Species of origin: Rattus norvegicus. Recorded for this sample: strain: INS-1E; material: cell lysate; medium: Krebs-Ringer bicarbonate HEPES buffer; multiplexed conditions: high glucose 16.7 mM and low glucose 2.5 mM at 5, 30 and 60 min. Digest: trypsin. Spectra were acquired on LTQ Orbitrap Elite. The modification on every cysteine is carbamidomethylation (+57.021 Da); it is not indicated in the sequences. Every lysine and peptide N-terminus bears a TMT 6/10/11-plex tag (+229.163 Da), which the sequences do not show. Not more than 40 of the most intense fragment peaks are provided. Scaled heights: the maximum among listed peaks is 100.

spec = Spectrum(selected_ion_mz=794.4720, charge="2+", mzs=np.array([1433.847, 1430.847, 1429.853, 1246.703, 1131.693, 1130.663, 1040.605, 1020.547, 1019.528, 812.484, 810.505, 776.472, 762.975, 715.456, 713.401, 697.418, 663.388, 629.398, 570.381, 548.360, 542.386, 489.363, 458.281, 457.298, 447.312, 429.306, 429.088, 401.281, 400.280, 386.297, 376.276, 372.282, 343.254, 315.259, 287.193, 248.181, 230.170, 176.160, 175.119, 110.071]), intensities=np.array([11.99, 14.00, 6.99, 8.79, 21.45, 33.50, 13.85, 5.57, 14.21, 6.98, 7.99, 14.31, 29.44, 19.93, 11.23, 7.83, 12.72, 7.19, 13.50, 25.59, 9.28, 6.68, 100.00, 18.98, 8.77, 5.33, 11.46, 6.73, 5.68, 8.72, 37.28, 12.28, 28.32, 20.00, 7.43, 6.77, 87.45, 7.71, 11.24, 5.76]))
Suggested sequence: LDPSAVLDTAK
Estimated confidence: high, 99%
Other candidates: none close
Modifications: only the fixed ones
Elemental formula: C65[13C]8H124N14[15N]2O22
Calculated mass: 1586.9285 Da
Precursor mass error: +0.6 ppm
Bonds covered: 8 of 10
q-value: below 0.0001
Protein match: Leucine-rich PPR motif-containing protein, mitochondrial (Lrpprc, Q5SGE0)
Location: 739-749
Observed mass: 1586.929 Da
Matched peaks:
458.28 → b2
230.17 → whole tag
376.28 → y1
1130.66 → y9
343.25 → b1
548.36 → y3
315.26 → a1
776.47 → y5
663.39 → y4
713.40 → b5
447.31 → y2
429.31 → y2-H2O